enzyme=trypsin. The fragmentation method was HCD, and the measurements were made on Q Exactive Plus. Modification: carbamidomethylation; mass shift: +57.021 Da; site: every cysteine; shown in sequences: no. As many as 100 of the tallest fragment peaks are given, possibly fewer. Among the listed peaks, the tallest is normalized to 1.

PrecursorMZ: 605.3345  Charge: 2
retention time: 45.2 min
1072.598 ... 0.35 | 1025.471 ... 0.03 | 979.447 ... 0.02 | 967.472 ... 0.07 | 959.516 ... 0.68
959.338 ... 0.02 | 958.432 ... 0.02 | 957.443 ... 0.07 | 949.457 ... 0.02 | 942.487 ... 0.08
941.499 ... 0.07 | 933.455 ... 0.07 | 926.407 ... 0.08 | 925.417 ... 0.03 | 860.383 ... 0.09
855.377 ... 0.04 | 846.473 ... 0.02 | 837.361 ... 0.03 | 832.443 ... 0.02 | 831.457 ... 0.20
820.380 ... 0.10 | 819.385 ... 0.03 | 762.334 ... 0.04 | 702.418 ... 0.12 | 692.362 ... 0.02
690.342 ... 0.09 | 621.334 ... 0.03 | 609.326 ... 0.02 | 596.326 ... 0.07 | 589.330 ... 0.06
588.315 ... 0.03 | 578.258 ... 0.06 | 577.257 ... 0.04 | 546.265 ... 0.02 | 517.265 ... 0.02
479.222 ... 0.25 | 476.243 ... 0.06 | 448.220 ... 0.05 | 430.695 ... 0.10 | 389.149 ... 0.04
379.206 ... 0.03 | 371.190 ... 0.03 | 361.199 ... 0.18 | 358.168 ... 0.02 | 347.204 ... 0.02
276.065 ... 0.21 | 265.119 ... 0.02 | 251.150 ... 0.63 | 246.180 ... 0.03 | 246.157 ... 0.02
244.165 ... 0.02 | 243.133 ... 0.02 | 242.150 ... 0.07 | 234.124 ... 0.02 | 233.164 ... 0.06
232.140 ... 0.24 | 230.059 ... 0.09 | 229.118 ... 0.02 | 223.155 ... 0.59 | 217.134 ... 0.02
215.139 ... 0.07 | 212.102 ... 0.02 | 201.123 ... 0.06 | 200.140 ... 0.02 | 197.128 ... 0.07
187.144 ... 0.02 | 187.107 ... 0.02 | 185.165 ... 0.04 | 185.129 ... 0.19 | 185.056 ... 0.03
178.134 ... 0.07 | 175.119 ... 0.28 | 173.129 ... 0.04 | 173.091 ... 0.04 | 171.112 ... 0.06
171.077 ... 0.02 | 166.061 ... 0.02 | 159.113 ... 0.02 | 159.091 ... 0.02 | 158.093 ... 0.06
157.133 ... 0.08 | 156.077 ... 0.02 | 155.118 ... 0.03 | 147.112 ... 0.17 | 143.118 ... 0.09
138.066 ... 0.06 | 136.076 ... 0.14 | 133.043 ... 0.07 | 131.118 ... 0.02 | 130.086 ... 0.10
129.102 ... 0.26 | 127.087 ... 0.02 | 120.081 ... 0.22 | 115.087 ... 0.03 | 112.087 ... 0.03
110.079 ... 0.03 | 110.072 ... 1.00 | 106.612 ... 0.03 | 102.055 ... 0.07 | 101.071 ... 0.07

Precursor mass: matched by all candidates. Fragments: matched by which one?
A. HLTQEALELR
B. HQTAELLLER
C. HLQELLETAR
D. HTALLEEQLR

Answer: C, HLQELLETAR.

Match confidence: 0.99
Peak annotations: {"imm. Q": 101.071, "imm. E": 102.055, "imm. H": 110.072, "imm. R-NH3": 112.087, "y_1-NH3": 158.093, "int(TA)": 173.091, "y_1": 175.119, "int(EL-CO)": 215.139, "a_2": 223.155, "int(LQ)": 242.150, "int(EL)": 243.133, "y_2": 246.157, "b_2": 251.150, "y_3": 347.204, "b_3-H2O": 361.199, "int(LQE)": 371.190, "b_3": 379.206, "y_4": 476.243, "y_5": 589.330, "prec-H2O++": 596.326, "b_5": 621.334, "y_6": 702.418, "y_7": 831.457, "y_8-H2O": 941.499, "y_8-NH3": 942.487, "y_8": 959.516, "y_9": 1072.598}